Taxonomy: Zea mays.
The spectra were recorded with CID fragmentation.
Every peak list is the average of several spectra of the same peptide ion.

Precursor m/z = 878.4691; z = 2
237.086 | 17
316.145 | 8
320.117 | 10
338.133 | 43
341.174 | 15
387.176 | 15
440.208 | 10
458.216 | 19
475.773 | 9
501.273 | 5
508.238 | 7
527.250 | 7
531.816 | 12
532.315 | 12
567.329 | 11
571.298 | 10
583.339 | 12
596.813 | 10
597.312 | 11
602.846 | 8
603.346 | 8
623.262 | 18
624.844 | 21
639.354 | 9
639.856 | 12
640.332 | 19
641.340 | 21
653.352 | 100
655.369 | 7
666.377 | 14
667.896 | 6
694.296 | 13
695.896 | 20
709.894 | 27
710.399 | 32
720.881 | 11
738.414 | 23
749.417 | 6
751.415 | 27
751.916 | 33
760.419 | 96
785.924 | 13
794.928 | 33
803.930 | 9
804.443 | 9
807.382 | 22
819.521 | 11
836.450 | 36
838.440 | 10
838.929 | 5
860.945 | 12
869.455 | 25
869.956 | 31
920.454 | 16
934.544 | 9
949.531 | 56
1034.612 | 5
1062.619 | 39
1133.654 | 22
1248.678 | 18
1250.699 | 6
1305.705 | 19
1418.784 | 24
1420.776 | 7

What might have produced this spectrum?
1) LSDPARPVLLADGLTSM (confidence 99%)

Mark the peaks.
237.086,y2 +SM
338.133,y3 +T
508.238,y5 +GL
623.262,y6 +D
694.296,y7 +A
807.382,y8 +L
920.454,y9 +L
720.881,y14 2+
316.145,b3 +LSD
640.332,b6 +PAR
836.450,b8 +PV
949.531,b9 +L
1062.619,b10 +L
531.816,b10 2+
1133.654,b11 +A
567.329,b11 2+
1248.678,b12 +D
624.844,b12 2+
1305.705,b13 +G
653.352,b13 2+
1418.784,b14 +L
709.894,b14 2+
760.419,b15 2+ +T
803.930,b16 2+ +S
320.117,y3-H2O
751.415,b15-H2O 2+
794.928,b16-H2O 2+
1034.612,a10
869.455,parent-H2O 2+
869.956,parent-NH3 2+
387.176,int(DGLT)
532.315,b10 2+ isotope
710.399,b14 2+ isotope
751.916,b15-H2O 2+ isotope
804.443,b16 2+ isotope

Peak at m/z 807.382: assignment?
m/z 807.382 is labelled y8, which refers to the last 8 residues (LADGLTSM), charge 1+.

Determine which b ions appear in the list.
b3, b6, b8, b9, b10, b11, b12, b13, b14, b15 and b16.

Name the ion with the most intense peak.
The ion observed at m/z 653.352 is b13 2+. It represents the first 13 residues (LSDPARPVLLADG), charge 2+.

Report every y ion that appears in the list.
y2, y3, y5, y6, y7, y8, y9 and y14.